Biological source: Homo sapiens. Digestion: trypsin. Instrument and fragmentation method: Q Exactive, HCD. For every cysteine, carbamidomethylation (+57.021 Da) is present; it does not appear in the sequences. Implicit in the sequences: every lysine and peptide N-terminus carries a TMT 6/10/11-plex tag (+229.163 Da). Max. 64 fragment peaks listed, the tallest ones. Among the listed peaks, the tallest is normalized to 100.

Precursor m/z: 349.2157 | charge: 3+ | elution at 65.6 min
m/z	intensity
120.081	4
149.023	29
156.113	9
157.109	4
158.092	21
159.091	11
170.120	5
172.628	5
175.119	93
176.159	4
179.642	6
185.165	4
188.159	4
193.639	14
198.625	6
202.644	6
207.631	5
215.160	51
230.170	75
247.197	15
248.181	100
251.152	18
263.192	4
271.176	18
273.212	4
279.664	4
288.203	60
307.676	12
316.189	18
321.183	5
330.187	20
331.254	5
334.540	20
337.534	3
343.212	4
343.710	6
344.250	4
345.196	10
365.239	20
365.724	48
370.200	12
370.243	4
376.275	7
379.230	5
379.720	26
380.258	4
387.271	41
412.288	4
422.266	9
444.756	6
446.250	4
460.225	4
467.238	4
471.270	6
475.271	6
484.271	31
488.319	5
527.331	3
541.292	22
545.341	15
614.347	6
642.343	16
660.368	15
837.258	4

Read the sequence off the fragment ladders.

From precursor m/z 349.2157 and charge 3+, the neutral mass comes to 1044.625 Da.

Series: y; read from: C-terminus; start: water plus a proton (19.018):
y1 175.119: +156.101 = R
y2 288.203: +113.084 = L/I
y3 387.271: +99.068 = V
y4 488.319: +101.048 = T
y5 545.341: +57.022 = G
y6 660.368: +115.027 = D
Taking the last y ion from MH+ leaves 385.26 = R with the terminal +229.16

Matched to RDGTVLR, 1044.624 Da calc. The ladders do not distinguish L from I.

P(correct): 99%
Annotation:
y1 175.12
tag ion 230.17
y2 288.20
y3 387.27
b2-NH3 484.27
b5²⁺ 379.72
b3-NH3 541.29
y1-NH3 158.09
b4²⁺ 330.19
y2-NH3 271.18
b2²⁺ 251.15
b4-NH3 642.34
y6 660.37
y5 545.34
b1²⁺ 193.64
y4 488.32
b4-H2O²⁺ 321.18
y3-NH3 370.24
parent-H2O³⁺ 343.21
b3²⁺ 279.66
y1-H2O 157.11
y5-H2O 527.33